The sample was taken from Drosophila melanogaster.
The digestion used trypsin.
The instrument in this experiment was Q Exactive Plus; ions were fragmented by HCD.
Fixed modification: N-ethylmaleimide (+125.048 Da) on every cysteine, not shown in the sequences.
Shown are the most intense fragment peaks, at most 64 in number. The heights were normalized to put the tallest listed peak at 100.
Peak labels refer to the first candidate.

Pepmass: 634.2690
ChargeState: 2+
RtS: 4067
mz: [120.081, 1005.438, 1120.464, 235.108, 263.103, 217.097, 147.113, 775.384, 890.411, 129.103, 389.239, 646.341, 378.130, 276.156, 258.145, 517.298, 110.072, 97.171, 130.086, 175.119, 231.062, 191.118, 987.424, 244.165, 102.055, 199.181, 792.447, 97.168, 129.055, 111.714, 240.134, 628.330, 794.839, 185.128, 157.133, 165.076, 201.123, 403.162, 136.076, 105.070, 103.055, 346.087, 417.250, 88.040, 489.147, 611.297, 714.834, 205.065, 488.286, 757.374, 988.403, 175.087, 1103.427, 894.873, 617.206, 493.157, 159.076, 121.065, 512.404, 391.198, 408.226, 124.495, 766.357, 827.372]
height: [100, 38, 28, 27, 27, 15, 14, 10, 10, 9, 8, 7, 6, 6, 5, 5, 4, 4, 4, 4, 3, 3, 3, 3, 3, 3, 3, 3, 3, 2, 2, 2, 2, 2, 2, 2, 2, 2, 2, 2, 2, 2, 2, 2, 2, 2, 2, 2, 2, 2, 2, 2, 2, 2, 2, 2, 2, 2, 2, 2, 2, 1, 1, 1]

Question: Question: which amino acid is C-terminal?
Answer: Lysine, symbol K.

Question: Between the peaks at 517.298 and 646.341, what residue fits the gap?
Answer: With a residue mass of 129.043, glutamate (E) matches the gap of 129.043.

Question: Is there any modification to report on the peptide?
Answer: No, none.

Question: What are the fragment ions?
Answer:
- y1, 147.113
- y2, 276.156
- y3, 389.239
- y4, 517.298
- y5, 646.341
- y6, 775.384
- y7, 890.411
- y8, 1005.438
- y9, 1120.464
- b2, 263.103
- b3, 378.130
- b4, 493.157
- y1-H2O, 129.103
- y1-NH3, 130.086
- y2-H2O, 258.145
- y5-H2O, 628.330
- y6-H2O, 757.374
- y8-H2O, 987.424
- y8-NH3, 988.403
- b9-H2O, 1103.427
- a2, 235.108
- int(DD), 231.062
- int(DDD), 346.087
- int(DDEE), 489.147
- Imm-D, 88.040
- Imm-E, 102.055
- Imm-F, 120.081

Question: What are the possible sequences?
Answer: FDDDEEQLEK 99%

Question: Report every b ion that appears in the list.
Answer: b2, b3 and b4.

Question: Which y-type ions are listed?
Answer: y1, y2, y3, y4, y5, y6, y7, y8 and y9.

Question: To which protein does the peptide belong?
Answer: ATP-binding cassette sub-family F member 1 (Dmel\CG1703, Q9VYW4), residues 12 to 21.

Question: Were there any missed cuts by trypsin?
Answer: No, none.